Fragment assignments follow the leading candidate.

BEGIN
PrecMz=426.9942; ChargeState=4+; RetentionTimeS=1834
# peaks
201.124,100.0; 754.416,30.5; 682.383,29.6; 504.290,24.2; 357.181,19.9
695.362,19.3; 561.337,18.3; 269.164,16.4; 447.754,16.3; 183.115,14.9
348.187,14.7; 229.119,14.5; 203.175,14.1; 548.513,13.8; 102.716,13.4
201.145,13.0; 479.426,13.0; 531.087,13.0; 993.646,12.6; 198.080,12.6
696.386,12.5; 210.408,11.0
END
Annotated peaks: 201.124 = a2; 229.119 = b2; 348.187 = y6^2; 357.181 = int(LNE); 447.754 = y8^2; 504.290 = y9^2; 682.383 = y12^2; 695.362 = y6
Call: DILNELLAKHTGQPR
Conf.: 0.90
Modifications: none
Molecular formula: C74H125N23O23
Theoretical neutral mass: 1703.9319 Da
Precursor mass error: +9.3 ppm
Protein: ATP-dependent Clp protease proteolytic subunit (clpP, A0A1M6IYQ1)
Position in protein: 149-163
Observed mass: 1703.948 Da
Order not fixed by the main ion series: D1-I2, N4-L6, A8-K9, H10-R15

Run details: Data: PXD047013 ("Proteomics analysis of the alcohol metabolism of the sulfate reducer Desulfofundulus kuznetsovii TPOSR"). Source species: Desulfofundulus sp. TPOSR. The sample: strain: TPOSR (DSM 110707); genome: GCF_011393055.1; material: cells; treatment: methanol (20 mM) as electron donor; time: mid-exponential phase. Protease: trypsin. Data were collected with HCD fragmentation on Orbitrap Exploris 480.